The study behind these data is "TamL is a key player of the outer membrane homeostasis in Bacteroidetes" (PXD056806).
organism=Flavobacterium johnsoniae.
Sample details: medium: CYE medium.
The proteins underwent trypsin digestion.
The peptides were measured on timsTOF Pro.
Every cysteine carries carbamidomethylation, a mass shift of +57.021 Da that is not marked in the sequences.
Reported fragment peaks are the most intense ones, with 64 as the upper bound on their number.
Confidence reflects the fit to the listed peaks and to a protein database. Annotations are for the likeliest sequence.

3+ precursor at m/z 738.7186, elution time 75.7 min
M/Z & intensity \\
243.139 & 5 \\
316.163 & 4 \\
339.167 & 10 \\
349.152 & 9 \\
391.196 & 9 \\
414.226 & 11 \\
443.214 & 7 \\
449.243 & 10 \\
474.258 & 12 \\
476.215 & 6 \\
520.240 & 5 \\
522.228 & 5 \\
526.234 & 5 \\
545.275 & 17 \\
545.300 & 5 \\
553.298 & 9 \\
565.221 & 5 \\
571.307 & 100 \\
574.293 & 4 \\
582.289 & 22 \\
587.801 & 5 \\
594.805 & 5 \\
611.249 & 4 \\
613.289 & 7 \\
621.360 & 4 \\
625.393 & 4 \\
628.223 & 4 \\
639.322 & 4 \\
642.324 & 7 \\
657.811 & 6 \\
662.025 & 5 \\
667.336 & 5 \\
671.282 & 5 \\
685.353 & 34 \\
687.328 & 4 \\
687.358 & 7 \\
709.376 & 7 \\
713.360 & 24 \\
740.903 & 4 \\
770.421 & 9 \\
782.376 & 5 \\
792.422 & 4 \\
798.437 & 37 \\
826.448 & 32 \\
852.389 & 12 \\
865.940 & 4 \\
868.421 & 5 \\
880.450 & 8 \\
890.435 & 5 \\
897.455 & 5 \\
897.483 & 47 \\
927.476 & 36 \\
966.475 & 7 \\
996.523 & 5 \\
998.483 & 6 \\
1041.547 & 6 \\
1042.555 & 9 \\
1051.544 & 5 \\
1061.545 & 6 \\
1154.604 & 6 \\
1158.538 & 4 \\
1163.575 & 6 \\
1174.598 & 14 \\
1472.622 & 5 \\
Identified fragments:
internal FPA 316.163
internal SNF 349.152
internal YNI 391.196
y4 474.258
internal YNIE 520.240
b5 545.275
y5-18 553.298
y5 571.307
b6 642.324
y6-18 667.336
y6 685.353
b7 713.360
y7 798.437
b8 826.448
b9-17 880.450
b9 897.483
y8 927.476
y10 1154.604
b11 1174.598
Peptide: VPSNFPALAYNIELNPPTEK, very high
Chemical formula: C102H156N24O31
Share of listed intensity explained: 59%
From protein: Cytochrome c peroxidase (SAMN05444388_102589, A0A1M6WM85)
Measured neutral mass: 2213.134 Da
Order not shown by the fragments: V1-F5, P17-K20